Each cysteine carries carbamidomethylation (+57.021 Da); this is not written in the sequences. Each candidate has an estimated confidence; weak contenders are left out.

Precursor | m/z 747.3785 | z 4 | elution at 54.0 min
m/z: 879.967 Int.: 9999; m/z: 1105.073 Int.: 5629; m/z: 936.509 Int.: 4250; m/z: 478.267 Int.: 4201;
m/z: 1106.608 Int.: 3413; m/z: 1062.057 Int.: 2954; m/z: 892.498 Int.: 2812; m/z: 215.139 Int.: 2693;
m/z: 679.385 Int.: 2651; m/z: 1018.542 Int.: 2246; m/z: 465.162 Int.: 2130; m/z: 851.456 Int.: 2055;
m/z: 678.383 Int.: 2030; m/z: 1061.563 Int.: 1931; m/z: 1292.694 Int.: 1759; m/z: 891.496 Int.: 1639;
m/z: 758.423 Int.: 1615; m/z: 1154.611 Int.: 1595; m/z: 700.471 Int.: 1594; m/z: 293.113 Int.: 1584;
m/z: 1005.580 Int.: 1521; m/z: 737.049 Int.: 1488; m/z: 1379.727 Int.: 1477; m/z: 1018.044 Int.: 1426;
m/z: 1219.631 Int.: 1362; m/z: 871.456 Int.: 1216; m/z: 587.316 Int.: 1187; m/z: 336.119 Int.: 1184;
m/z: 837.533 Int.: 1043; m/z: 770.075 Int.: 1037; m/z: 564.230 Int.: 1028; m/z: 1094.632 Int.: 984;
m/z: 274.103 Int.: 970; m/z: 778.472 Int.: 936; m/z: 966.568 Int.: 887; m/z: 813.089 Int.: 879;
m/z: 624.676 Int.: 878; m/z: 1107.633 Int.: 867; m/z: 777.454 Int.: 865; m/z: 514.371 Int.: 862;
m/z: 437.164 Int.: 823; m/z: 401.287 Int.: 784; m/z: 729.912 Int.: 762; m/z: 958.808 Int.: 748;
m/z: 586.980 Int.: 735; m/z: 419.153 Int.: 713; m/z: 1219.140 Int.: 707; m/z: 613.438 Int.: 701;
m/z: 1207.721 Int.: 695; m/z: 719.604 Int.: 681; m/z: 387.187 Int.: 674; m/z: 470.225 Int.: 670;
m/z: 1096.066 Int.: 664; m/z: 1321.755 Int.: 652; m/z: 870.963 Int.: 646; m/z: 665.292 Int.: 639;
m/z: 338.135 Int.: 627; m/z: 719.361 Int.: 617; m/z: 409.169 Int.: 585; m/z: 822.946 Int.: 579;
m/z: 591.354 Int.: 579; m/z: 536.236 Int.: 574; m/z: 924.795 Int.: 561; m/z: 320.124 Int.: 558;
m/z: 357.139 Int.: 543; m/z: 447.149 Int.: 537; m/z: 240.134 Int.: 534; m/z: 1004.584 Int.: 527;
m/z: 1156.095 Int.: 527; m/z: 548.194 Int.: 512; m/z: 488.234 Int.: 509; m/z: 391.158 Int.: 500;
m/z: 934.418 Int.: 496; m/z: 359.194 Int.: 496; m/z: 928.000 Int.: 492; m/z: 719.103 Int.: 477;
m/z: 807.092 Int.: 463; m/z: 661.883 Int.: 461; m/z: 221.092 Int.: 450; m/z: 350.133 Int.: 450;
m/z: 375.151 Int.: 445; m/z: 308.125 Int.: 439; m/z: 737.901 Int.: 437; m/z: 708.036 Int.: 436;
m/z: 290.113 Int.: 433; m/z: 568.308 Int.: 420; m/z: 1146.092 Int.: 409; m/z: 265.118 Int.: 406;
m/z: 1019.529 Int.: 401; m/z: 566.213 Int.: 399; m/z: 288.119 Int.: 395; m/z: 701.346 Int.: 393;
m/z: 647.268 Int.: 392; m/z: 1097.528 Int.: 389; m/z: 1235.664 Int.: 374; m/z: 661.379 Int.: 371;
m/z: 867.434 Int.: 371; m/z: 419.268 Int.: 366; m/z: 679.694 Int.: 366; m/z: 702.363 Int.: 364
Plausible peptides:
* LTN[Deamidated]GYEVSSYIGGEGHNLQEHSVILIR | 0.98
Mods: deamidation on N3; Theoretical neutral mass: 2985.4832 Da; Error: +0.6 ppm; Intensity explained: 65%; Bonds covered: 23 of 26; Source protein: Small ribosomal subunit protein uS12 (rpsL, Q7N9B4); Neutral mass: 2985.485 Da
Assignments: y3 +LIR (401.287); y4 +I (514.371); y5 +V (613.438); y6 +S (700.471); y7 +H (837.533); y7(2+) (419.268); y8 +E (966.568); y9 +Q (1094.632); y10 +L (1207.721); y11 +N (1321.755); y11(2+) (661.379); y12(2+) +H (729.912); y13(2+) +G (758.423); y14(2+) +E (822.946); y15(2+) +G (851.456); y16(2+) +G (879.967); y16(3+) (586.980); y17(2+) +I (936.509); y17(3+) (624.676); y18(2+) +Y (1018.044); y19(2+) +S (1061.563); y19(3+) (708.036); y20(2+) +S (1105.073); y20(3+) (737.049); y21(2+) +V (1154.611); y21(3+) (770.075); y22(2+) +E (1219.140); y22(3+) (813.089); y23(3+) +Y (867.434); y25(3+) +N[Deamidated]G (924.795); y26(4+) +T (719.103); b2 +LT (215.139); b4 +N[Deamidated]G (387.187); y16-18(2+) (870.963); y16-17(2+) (871.456); y17-17(2+) (928.000); y20-18(2+) (1096.066); y21-17(2+) (1146.092); b9-18 (934.418); a4 (359.194); internal GY (221.092); internal YE-28 (265.118); internal TN[Deamidated]G (274.103); internal YE (293.113); internal SSY-18 (320.124); internal N[Deamidated]GY (336.119); internal SSY (338.135); internal GYE (350.133); internal TN[Deamidated]GY (437.164); internal N[Deamidated]GYE (465.162); y16(3+)+i (587.316); y11(2+)+i (661.883); y26(4+)+i (719.361); y26(4+)+2i (719.604); y18(2+)+i (1018.542); y19(2+)+i (1062.057); y22(2+)+i (1219.631)

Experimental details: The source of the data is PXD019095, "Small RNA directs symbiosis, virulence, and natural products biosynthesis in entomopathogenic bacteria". Material from Photorhabdus laumondii was analysed. The peptides result from digestion with trypsin. MS instrument: Q Exactive.